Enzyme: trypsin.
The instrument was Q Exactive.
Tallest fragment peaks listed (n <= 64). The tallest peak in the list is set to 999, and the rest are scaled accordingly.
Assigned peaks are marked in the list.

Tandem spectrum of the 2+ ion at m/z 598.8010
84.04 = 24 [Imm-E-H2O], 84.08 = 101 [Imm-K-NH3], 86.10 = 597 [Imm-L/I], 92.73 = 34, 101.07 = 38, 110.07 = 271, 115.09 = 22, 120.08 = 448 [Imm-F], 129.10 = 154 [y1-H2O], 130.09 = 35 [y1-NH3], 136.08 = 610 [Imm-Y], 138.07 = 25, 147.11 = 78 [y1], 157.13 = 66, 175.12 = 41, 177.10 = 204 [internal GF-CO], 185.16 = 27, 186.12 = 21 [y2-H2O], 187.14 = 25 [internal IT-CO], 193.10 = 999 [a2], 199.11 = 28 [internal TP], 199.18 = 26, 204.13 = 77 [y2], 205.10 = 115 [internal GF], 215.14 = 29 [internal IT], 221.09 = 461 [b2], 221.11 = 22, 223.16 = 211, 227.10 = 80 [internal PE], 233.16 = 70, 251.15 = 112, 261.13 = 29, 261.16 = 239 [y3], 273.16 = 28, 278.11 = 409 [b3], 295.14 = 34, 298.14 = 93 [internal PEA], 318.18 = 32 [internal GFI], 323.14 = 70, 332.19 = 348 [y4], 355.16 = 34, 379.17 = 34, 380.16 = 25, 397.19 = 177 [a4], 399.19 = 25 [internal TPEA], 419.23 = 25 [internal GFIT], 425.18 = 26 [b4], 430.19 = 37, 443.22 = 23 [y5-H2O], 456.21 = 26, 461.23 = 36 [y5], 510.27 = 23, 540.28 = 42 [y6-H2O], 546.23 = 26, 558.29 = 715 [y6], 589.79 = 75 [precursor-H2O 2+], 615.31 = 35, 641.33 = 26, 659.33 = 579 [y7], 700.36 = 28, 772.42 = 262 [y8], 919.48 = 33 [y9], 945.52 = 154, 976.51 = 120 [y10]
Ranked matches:
1. GYGFITPEAGGK (99%)
PTMs: none
Elemental formula: C55H81N13O17
Calculated mass: 1195.5873 Da
Explained intensity: 82%
Cleavages seen: 10 of 11
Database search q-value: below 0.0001
Observed mass: 1195.587 Da